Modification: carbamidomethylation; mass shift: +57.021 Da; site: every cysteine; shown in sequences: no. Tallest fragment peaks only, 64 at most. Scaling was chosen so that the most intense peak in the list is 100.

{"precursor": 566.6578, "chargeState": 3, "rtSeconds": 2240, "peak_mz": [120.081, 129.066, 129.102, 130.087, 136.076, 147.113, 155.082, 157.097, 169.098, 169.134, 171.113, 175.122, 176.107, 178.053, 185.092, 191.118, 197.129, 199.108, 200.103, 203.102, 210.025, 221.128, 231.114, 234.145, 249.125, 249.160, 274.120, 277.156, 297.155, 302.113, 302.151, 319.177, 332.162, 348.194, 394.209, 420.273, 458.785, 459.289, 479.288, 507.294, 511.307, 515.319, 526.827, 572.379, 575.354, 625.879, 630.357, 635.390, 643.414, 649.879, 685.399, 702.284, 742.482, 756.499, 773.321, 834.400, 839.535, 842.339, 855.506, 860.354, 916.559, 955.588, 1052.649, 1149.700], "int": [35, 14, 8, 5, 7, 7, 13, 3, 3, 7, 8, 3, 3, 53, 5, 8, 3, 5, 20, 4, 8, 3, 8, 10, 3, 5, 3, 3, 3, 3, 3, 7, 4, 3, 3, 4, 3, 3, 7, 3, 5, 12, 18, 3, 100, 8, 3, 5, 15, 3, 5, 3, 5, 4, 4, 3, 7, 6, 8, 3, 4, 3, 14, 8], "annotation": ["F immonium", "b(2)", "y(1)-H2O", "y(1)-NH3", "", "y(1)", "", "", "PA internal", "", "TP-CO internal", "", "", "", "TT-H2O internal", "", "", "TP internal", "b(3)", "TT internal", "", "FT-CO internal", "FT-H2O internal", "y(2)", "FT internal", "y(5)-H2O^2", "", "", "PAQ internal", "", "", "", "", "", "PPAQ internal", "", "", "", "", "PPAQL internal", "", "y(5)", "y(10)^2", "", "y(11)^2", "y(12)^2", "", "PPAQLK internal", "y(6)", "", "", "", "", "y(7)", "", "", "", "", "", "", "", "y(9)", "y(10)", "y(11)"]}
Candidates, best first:
#1 AGAFTTPPAQLKPALSK (prob. 0.99)
Formula: C78H128N20O22; Calculated monoisotopic mass: 1696.9512 Da; Explained intensity: 61%; Bonds covered: 11 of 16; From protein: Integral membrane export protein (FRAAL0423, Q0RTK0); Location: 77-93; Neutral mass: 1696.952 Da

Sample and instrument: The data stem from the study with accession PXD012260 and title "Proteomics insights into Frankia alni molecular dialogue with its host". The analysed material came from Frankia alni ACN14a. Proteins were digested with trypsin. For these measurements the instrument was Q Exactive.